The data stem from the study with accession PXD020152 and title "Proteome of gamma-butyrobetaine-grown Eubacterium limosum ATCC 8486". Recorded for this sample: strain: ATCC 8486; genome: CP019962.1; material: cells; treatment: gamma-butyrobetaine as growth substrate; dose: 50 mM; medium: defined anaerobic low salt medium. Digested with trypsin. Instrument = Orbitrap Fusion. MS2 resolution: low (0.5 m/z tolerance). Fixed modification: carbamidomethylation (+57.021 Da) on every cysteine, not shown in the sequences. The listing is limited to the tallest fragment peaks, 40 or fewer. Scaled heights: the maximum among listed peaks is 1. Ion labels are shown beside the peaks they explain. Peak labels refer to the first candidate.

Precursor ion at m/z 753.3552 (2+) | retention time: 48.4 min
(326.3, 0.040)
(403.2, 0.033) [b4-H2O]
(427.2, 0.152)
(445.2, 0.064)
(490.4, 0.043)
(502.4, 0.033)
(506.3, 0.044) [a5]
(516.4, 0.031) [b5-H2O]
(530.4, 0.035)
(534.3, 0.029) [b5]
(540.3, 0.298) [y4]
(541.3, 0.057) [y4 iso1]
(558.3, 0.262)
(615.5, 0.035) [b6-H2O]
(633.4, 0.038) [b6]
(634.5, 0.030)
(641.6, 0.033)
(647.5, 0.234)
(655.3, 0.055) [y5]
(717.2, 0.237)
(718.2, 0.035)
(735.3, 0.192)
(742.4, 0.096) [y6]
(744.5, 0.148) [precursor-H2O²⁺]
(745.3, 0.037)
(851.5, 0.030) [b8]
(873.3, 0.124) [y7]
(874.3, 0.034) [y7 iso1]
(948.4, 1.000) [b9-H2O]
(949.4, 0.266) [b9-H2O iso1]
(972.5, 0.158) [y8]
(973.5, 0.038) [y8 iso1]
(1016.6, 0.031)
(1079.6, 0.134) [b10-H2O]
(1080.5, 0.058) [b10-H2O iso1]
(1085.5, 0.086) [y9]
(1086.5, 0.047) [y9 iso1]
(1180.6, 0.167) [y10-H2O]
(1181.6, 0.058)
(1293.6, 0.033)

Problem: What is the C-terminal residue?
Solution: Lysine, i.e. K.

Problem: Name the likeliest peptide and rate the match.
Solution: YGSIIVMSDMDFK
Estimated confidence: confident, 99%
Could also be: none found

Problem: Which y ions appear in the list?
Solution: y4, y5, y6, y7, y8 and y9.

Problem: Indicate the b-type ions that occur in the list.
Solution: b5, b6 and b8.